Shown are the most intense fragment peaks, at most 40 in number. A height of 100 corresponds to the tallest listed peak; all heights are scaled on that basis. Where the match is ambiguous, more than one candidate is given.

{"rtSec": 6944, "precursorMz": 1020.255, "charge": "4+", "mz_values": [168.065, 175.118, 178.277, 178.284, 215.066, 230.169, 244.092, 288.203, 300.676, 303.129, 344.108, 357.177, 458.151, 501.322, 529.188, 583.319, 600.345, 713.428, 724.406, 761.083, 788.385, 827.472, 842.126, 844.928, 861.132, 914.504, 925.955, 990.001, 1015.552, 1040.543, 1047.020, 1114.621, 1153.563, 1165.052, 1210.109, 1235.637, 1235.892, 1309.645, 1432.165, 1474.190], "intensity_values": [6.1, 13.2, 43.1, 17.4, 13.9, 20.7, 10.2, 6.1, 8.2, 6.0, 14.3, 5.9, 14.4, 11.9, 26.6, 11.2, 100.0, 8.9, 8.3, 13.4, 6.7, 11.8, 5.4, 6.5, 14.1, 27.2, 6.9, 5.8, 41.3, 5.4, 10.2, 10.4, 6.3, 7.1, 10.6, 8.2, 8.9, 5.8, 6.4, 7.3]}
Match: [TMT6plex]-NENAINEYSSELEK[Succinyl]HQLYIEETVTSNIPTNLR
ID confidence: toss-up
Fragment assignments:
175.118,y1+ +R
288.203,y2+ +L
600.345,y5+ +PTN
300.676,y5++
713.428,y6+ +I
827.472,y7+ +N
914.504,y8+ +S
1015.552,y9+ +T
1114.621,y10+ +V
1165.052,b17++
1432.165,b21++
583.319,y5-NH3+
1474.190,b22-NH3++
244.092,internal EN
303.129,internal TSN
357.177,internal INE
230.169,intact tag

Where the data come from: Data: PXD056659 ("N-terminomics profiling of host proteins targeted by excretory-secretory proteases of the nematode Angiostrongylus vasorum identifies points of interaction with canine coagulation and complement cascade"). The study's record names Canis lupus familiaris and Angiostrongylus vasorum. Recorded for this sample: material: plasma (citrate); health: healthy; tmt channels: Angiostrongylus vasorum ESP-treated and PBS control, 5 dogs each; extract: post-polymer N-terminal peptides (TAILS). The peptides come from proteins digested with trypsin. Data were collected with HCD fragmentation on Orbitrap Fusion Lumos.